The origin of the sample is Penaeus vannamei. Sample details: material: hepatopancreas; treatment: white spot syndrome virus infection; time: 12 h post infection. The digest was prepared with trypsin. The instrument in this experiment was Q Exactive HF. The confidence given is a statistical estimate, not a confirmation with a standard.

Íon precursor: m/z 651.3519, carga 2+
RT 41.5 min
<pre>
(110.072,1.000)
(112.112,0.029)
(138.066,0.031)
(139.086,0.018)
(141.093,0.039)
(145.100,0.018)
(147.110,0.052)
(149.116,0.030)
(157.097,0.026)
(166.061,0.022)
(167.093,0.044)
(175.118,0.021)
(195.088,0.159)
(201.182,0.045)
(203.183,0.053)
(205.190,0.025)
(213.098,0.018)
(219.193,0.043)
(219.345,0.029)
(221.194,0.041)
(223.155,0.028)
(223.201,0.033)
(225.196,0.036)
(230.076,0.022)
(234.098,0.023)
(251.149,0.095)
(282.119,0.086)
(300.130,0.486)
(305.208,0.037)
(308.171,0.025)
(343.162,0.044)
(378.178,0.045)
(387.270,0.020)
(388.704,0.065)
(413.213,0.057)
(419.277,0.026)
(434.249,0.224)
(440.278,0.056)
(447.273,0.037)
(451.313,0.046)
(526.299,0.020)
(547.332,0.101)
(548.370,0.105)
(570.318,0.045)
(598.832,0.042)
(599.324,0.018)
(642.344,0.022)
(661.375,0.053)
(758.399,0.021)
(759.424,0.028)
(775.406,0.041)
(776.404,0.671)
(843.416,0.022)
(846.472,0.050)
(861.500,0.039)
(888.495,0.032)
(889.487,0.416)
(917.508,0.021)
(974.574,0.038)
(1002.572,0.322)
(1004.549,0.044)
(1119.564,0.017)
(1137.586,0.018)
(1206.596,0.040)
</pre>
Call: (itraq8)-EINDILHGS, 99%
Theoretical neutral mass: 1300.6930 Da
Cleavages seen: 8 of 8
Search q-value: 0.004
Protein's organism: Penaeus vannamei
Peptide ends: one end was not made by the enzyme
Stretches of unproven order: none
Ion assignments:
- 300.13: y3
- 413.21: y4
- 526.30: y5
- 378.18: y7²⁺
- 434.25: b1
- 547.33: b2
- 661.38: b3
- 776.40: b4
- 889.49: b5
- 1002.57: b6
- 570.32: b7²⁺
- 598.83: b8²⁺
- 282.12: y3-H2O
- 758.40: b4-H2O
- 974.57: a6
- 642.34: prec-H2O²⁺
- 167.09: int HG-CO
- 195.09: int HG
- 223.16: int LH-CO
- 230.08: int ND
- 251.15: int LH
- 308.17: int LHG
- 110.07: H immonium
- 305.21: tag ion